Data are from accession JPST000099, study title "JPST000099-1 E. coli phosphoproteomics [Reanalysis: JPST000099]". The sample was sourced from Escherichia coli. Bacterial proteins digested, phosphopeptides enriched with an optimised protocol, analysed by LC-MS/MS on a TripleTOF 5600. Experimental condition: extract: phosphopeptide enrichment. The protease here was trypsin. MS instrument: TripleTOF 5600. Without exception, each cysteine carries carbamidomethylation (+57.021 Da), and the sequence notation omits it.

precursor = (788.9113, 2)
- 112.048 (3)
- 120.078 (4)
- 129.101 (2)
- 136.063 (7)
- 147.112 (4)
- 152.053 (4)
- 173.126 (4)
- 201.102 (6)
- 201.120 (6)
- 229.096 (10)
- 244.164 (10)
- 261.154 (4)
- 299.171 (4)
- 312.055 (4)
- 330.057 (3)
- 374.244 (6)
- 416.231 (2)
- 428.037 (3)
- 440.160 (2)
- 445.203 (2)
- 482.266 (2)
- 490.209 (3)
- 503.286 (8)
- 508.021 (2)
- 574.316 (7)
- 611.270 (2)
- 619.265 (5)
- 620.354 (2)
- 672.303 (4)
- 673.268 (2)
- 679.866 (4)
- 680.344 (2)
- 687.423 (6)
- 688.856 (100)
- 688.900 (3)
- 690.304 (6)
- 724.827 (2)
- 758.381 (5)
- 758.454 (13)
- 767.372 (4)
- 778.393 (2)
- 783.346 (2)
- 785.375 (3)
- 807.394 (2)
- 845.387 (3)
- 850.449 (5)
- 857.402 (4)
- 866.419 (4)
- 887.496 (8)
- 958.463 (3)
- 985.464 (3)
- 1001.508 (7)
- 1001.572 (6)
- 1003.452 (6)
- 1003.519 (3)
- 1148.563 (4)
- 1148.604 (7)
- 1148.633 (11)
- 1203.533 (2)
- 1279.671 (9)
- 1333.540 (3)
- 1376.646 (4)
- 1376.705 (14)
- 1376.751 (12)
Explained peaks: 147.112 y1, 173.126 a2, 201.120 b2, 261.154 y2, 374.244 y3, 503.286 y4, 574.316 y5, 680.344 y12-17^2, 688.856 y12^2, 758.454 y7, 887.496 y8, 985.464 b9-18, 1001.508 y9, 1003.519 b9, 1148.604 y10, 1376.705 y12
Proposed peptide: TVPMFNEALAELNK
P(correct): 0.99
Calculated monoisotopic mass: 1575.7967 Da
Intensity explained: 49%
Bonds covered: 10 of 13
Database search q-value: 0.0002
Organism: Escherichia coli
Stretches of unproven order: T1-V2, P3-M4, A8-L9